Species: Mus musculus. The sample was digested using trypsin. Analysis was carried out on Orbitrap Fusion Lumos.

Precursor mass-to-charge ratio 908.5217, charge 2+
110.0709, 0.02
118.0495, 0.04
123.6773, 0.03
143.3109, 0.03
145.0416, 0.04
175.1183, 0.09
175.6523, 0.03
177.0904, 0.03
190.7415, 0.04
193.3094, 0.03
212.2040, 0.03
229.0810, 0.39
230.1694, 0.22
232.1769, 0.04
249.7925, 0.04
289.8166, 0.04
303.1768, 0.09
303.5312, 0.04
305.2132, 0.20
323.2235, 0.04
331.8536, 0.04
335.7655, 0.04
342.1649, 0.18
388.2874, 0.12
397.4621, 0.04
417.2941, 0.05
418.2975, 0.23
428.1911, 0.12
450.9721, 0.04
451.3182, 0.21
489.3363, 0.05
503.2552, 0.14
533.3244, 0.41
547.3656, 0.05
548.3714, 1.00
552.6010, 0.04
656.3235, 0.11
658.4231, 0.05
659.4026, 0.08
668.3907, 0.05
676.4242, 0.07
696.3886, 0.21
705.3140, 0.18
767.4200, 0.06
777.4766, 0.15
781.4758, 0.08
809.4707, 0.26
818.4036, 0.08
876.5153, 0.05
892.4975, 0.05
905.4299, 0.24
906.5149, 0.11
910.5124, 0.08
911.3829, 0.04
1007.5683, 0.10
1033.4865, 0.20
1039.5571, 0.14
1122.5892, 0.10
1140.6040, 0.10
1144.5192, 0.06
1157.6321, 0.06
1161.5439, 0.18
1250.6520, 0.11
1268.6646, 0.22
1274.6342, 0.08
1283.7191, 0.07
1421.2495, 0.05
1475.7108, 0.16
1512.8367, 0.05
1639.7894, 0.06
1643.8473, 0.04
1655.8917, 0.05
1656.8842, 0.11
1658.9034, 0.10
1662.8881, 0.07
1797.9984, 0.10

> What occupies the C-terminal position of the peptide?
Lysine, symbol K.

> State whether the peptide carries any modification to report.
Yes, the following: a TMTpro tag on the N-terminus and a TMTpro tag on K10.

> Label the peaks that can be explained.
305.2132 [tag ion], 418.2975 [b1], 451.3182 [y1], 533.3244 [b2], 548.3714 [y2], 658.4231 [y3-H2O], 659.4026 [y3-NH3], 668.3907 [a3], 676.4242 [y3], 696.3886 [b3], 777.4766 [y4], 781.4758 [a4], 809.4707 [b4], 892.4975 [b5-H2O], 906.5149 [y5], 910.5124 [b5], 1007.5683 [y6], 1039.5571 [b6], 1122.5892 [b7-H2O], 1140.6040 [b7], 1250.6520 [b8-H2O], 1268.6646 [b8], 1283.7191 [y8]

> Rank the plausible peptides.
[TMTpro]-LDYLTETQPK[TMTpro]
Assignment confidence: 99%